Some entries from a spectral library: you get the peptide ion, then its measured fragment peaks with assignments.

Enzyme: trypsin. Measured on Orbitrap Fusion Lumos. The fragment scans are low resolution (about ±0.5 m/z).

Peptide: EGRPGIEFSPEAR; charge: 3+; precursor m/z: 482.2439
(175.1 5) [y1]
(236.8 32) [y4++]
(246.2 18) [y2]
(259.8 21)
(280.3 10) [y5++]
(282.8 14)
(291.8 7)
(335.0 6)
(361.4 8) [b7-H2O++]
(370.4 5) [b7++]
(375.3 11) [y3]
(401.5 6)
(421.3 11)
(432.7 16)
(443.9 8) [b8++]
(455.3 8) [y4-NH3]
(457.3 5)
(464.4 7)
(470.3 5)
(472.3 100) [y4]
(479.3 26) [b5-H2O]
(487.5 6) [b9++]
(490.3 5)
(497.3 12) [b5]
(518.4 45)
(519.4 16)
(531.4 5)
(559.3 55) [y5]
(564.4 16)
(566.5 6)
(569.4 7)
(575.5 6)
(582.4 14)
(587.4 14)
(588.5 6)
(592.3 43)
(605.4 28)
(606.4 11)
(610.4 26) [b6]
(629.9 6) [y11++]
(633.3 10)
(658.6 6) [y12++]
(668.5 6)
(676.4 7)
(688.4 10) [y6-H2O]
(693.4 6)
(702.4 8)
(704.4 11)
(706.4 56) [y6]
(711.4 12)
(713.5 7)
(721.4 43) [b7-H2O]
(739.4 67) [b7]
(801.5 9)
(817.4 12) [y7-H2O]
(819.5 20)
(820.4 8)
(831.4 6)
(835.4 14) [y7]
(858.5 6)
(868.5 16) [b8-H2O]
(886.4 19) [b8]
(955.5 7) [b9-H2O]
(973.5 9) [b9]
Probability: 99%

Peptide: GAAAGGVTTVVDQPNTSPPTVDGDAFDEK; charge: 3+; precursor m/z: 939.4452
(200.2 4) [b3]
(258.2 4) [y2-H2O]
(276.2 5) [y2]
(295.2 5)
(313.2 4)
(382.3 4)
(385.3 4) [b6]
(391.3 3) [y3]
(413.3 4)
(456.3 6) [a7]
(466.4 6) [b7-H2O]
(484.3 7) [b7]
(510.3 6)
(538.3 5) [y4]
(567.4 4) [b8-H2O]
(585.4 7) [b8]
(597.5 10) [y11++]
(609.4 10) [y5]
(637.4 4)
(646.0 71) [y12++]
(650.4 3)
(668.4 5) [b9-H2O]
(682.4 10)
(686.4 4) [b9]
(724.4 5) [y6]
(749.4 5)
(753.4 4)
(767.5 8) [b10-H2O]
(781.4 15) [y7]
(785.5 6) [b10]
(836.6 7)
(845.6 5) [y16++]
(866.6 5) [b11-H2O]
(878.5 3) [y8-H2O]
(884.5 5) [b11]
(896.4 16) [y8]
(900.4 8)
(903.6 4)
(909.5 4) [y17++]
(912.5 6)
(918.5 6)
(925.6 3)
(930.7 4)
(981.6 4) [b12-H2O]
(995.5 9) [y9]
(999.6 5) [b12]
(1015.5 24)
(1028.6 3)
(1091.6 4)
(1096.6 9) [y10]
(1109.7 6) [b13-H2O]
(1116.7 4) [y21++]
(1127.6 9) [b13]
(1144.6 6)
(1162.6 6)
(1175.6 5) [y11-H2O]
(1193.6 34) [y11]
(1272.6 10) [y12-H2O]
(1290.7 100) [y12]
(1377.7 15) [y13]
(1478.7 6) [y14]
(1508.7 4)
(1671.8 8) [y16-H2O]
(1689.8 8) [y16]
Probability: 99%